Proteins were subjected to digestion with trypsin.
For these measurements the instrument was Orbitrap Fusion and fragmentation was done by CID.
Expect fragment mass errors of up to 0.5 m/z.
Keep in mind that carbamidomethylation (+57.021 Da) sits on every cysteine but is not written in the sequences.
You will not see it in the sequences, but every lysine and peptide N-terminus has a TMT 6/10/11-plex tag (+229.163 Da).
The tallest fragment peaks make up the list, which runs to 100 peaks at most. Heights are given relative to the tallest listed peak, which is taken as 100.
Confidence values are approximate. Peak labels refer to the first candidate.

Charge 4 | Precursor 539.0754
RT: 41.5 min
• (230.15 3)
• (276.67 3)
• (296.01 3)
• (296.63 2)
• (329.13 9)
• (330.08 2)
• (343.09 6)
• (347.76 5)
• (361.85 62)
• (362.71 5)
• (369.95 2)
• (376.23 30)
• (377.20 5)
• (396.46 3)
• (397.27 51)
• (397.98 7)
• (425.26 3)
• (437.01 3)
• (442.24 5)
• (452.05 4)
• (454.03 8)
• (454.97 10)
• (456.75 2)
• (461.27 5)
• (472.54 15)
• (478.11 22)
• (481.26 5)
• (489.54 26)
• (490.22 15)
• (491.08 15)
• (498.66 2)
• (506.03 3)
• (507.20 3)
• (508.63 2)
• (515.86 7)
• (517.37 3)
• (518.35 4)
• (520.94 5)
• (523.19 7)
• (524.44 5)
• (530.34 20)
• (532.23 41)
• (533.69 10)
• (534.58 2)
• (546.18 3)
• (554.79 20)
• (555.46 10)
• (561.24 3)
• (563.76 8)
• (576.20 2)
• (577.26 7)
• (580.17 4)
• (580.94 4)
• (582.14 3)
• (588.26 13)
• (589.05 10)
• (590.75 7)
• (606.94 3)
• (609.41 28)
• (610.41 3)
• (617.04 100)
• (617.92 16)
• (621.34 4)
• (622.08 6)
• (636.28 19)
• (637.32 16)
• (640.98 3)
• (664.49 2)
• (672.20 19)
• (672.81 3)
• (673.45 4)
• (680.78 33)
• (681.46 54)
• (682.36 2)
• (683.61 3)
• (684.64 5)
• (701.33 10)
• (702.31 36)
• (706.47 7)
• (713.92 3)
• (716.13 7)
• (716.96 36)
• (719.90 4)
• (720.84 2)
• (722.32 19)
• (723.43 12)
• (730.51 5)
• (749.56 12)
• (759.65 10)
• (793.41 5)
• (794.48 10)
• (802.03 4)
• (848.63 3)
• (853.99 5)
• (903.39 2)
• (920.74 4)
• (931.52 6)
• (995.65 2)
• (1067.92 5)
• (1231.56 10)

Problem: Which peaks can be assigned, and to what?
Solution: 361.85 b6^2, 478.11 y13^3, 490.22 b9^2, 532.23 y9^2, 588.26 y10^2, 609.41 b5, 610.41 b5 iso1, 617.04 y11^2, 680.78 y12^2, 722.32 b6, 793.41 b7

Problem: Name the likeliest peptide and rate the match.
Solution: APGPGLAQGLPQLHSLVLR
Estimated confidence: very high, 99%

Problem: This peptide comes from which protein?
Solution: Leucine-rich repeat-containing protein 47 (LRRC47, Q8N1G4), residues 65 to 83.

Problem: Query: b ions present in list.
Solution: b5, b6, b7 and b9.